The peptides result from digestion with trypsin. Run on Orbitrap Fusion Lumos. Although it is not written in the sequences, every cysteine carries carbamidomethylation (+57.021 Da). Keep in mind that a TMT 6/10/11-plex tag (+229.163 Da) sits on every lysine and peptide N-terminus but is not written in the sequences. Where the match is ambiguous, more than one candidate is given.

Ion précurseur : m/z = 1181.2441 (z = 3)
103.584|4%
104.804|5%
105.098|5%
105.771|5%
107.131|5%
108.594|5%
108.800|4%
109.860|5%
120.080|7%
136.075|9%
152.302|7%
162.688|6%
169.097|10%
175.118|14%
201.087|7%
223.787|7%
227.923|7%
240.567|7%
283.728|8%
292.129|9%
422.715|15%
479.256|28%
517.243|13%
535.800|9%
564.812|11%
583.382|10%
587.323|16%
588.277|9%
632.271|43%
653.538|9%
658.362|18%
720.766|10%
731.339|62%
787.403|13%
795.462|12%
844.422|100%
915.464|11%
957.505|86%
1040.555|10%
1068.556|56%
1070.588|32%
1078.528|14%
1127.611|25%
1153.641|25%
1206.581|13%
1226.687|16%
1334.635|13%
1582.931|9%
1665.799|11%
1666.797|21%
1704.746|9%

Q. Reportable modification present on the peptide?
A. Modifications to report: none.

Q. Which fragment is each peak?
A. 175.118 is y1 +R | 587.323 is y5 | 658.362 is y6 +A | 787.403 is y7 +E | 915.464 is y8 +Q | 1078.528 is y9 +Y | 1206.581 is y10 +Q | 1334.635 is y11 +Q | 1665.799 is y14 +PAY | 517.243 is b3 +DGD | 632.271 is b4 +D | 731.339 is b5 +V | 844.422 is b6 +I | 957.505 is b7 +I | 1070.588 is b8 +I | 1127.611 is b9 +G | 1226.687 is b10 +V | 169.097 is int. PA | 201.087 is int. AE | 292.129 is int. YQ | 588.277 is int. PAYQQ | 120.080 is F immonium | 136.075 is Y immonium | 1666.797 is y14 13C

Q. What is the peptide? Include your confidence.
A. DGDDVIIIGVFTAESDPAYQQYQEAANNLR [secure]

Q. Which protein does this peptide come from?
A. Protein disulfide-isomerase (PDIA4, A0ABI8A4T8), residues 452 to 481.

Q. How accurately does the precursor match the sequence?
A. We calculate m/z 1181.2477, so the error is -3.0 ppm.